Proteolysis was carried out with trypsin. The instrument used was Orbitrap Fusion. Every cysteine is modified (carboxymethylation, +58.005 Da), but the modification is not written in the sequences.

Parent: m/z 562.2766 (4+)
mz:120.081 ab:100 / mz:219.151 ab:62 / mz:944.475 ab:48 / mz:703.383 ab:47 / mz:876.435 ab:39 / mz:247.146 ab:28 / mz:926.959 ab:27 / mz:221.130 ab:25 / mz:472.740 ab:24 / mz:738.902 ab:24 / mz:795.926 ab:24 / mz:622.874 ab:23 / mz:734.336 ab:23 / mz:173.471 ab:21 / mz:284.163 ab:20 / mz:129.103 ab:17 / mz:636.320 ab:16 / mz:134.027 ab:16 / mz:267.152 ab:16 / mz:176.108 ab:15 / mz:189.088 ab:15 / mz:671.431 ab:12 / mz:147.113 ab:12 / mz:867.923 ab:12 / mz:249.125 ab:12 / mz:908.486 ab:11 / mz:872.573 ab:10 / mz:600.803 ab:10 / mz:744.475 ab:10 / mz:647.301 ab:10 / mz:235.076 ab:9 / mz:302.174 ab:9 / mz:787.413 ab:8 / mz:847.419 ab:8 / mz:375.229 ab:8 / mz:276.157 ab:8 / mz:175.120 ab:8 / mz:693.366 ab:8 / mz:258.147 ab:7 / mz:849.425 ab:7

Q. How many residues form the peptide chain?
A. Number of residues: 19.

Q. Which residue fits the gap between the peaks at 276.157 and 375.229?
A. Gap 99.072: valine (V), residue mass 99.068.

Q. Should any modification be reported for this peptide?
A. Modifications to report: none.

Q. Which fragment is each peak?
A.
147.11 → y1
276.16 → y2
375.23 → y3
744.48 → y6
872.57 → y7
622.87 → y11(2+)
703.38 → y12(2+)
738.90 → y13(2+)
795.93 → y14(2+)
876.44 → y15(2+)
926.96 → y16(2+)
247.15 → b2
129.10 → y1-H2O
258.15 → y2-H2O
787.41 → y14-NH3(2+)
867.92 → y15-NH3(2+)
219.15 → a2
221.13 → FT-CO internal
249.13 → FT internal
120.08 → imm. F

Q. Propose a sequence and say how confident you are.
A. VFFTCNACGESVKKIQVEK (confidence 99%)

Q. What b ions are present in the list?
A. b2.

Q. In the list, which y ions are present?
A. y1, y2, y3, y6, y7, y11, y12, y13, y14, y15 and y16.

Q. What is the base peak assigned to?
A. What appears at m/z 120.081 is imm. F, namely the immonium ion of phenylalanine.

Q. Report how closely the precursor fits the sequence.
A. Referenced to the computed m/z of 562.2762, the error is +0.6 ppm.